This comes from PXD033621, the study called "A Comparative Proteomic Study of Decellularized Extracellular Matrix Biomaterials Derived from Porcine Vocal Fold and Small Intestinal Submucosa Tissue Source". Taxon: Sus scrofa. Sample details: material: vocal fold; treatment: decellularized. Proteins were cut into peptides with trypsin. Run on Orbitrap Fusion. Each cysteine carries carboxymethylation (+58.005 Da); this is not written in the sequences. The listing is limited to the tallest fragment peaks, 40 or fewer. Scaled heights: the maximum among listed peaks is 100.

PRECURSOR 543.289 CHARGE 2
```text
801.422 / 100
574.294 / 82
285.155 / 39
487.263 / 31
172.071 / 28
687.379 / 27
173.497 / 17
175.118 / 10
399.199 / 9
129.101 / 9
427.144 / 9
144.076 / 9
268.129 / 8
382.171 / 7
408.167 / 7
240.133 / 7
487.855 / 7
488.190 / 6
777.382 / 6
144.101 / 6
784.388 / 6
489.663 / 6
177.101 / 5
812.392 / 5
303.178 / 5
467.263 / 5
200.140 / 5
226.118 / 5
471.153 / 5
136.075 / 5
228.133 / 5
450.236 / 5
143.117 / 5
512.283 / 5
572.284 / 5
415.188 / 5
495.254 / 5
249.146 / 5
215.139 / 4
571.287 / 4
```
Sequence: NGINISPSQR - firm
Chemical formula: C44H76N16O16
Monoisotopic mass: 1084.5625 Da
Bonds covered: 7 of 9
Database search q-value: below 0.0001
Precursor neutral mass: 1084.563 Da
Residues the ladder does not order: N1-G2, P7-S8
Assignments:
```text
801.422 / 100 (y_7)
574.294 / 82 (y_5)
285.155 / 39 (b_3)
487.263 / 31 (y_4)
172.071 / 28 (b_2)
687.379 / 27 (y_6)
173.497 / 17 (?)
175.118 / 10 (y_1)
399.199 / 9 (b_4)
129.101 / 9 (?)
427.144 / 9 (?)
144.076 / 9 (a_2)
268.129 / 8 (b_3-17)
382.171 / 7 (b_4-17)
408.167 / 7 (?)
240.133 / 7 (?)
487.855 / 7 (?)
488.190 / 6 (?)
777.382 / 6 (?)
144.101 / 6 (?)
784.388 / 6 (y_7-17)
489.663 / 6 (?)
177.101 / 5 (?)
812.392 / 5 (?)
303.178 / 5 (y_2)
467.263 / 5 (?)
200.140 / 5 (internal IN-28)
226.118 / 5 (?)
471.153 / 5 (?)
136.075 / 5 (?)
228.133 / 5 (internal IN)
450.236 / 5 (?)
143.117 / 5 (?)
512.283 / 5 (b_5)
572.284 / 5 (?)
415.188 / 5 (?)
495.254 / 5 (b_5-17)
249.146 / 5 (?)
215.139 / 4 (?)
571.287 / 4 (?)
```